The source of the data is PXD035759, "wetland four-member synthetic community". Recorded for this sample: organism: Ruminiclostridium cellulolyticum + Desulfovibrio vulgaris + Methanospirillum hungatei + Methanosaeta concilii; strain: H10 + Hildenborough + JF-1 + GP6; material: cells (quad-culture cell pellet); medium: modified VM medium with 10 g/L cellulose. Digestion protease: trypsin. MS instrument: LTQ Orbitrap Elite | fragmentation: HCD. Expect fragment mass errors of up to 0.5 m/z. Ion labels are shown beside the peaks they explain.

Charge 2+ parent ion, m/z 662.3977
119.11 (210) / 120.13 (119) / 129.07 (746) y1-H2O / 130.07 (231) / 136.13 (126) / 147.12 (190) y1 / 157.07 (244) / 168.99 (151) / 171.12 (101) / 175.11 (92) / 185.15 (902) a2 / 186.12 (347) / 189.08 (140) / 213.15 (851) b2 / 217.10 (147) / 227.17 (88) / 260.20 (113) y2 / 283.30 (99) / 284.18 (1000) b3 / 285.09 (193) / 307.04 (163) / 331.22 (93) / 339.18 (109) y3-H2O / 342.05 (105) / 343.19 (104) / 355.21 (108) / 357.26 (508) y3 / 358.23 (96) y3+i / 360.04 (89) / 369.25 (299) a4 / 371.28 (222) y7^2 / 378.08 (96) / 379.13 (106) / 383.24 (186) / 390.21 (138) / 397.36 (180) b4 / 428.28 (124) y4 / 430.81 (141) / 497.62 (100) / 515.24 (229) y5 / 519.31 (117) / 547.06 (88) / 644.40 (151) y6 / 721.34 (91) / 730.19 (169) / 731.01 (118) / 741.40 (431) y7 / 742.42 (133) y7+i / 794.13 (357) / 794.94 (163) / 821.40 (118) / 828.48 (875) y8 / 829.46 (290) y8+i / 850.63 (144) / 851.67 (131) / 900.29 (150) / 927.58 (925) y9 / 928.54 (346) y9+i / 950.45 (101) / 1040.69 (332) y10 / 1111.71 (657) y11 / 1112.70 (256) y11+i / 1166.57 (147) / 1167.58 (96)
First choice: LVAIVSPESAPIK (prob. 99%)
Modified residues: none
Formula: C61H106N14O18
Theoretical neutral mass: 1322.7810 Da
Precursor mass error: -0.1 ppm
Share of listed intensity explained: 64%
Bond coverage: 11 of 12
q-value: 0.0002
Species: Ruminiclostridium cellulolyticum
Neutral mass: 1322.781 Da
Stretches of unproven order: L1-V2